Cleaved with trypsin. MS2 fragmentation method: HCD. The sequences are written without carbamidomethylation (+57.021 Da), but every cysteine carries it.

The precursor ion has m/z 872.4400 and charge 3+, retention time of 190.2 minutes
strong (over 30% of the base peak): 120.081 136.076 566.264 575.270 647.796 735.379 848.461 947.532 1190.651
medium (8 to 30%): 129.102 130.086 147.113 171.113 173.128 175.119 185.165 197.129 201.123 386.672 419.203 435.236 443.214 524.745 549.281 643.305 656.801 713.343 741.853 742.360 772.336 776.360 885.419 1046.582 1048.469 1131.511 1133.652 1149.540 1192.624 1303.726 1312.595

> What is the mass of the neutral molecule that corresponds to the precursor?
2614.298 Da = 3 × (m/z − 1.00728).

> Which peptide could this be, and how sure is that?
RFDHSEIYTYIGSVVISVNPYR
Probability correct: 0.99

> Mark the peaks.
120.081 -> imm. F; 136.076 -> imm. Y; 171.113 -> int. IG; 173.128 -> int. IS-CO; 175.119 -> y1; 201.123 -> int. IS; 386.672 -> b6(2+); 419.203 -> b3; 435.236 -> y3; 443.214 -> b7(2+); 524.745 -> b8(2+); 549.281 -> y4; 566.264 -> b9-H2O(2+); 575.270 -> b9(2+); 647.796 -> b10-H2O(2+); 656.801 -> b10(2+); 713.343 -> b11(2+); 735.379 -> y6; 741.853 -> b12(2+); 742.360 -> b12(2+) M+1; 772.336 -> b6; 776.360 -> b13-H2O(2+); 848.461 -> y7; 885.419 -> b7; 947.532 -> y8; 1131.511 -> b9-H2O; 1149.540 -> b9; 1190.651 -> y11; 1303.726 -> y12; 1312.595 -> b10

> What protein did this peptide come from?
Unconventional myosin-Ib (MYO1B, O43795), residues 38 to 59.

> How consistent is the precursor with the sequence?
The m/z calculates to 872.4466, so the error is -7.6 ppm.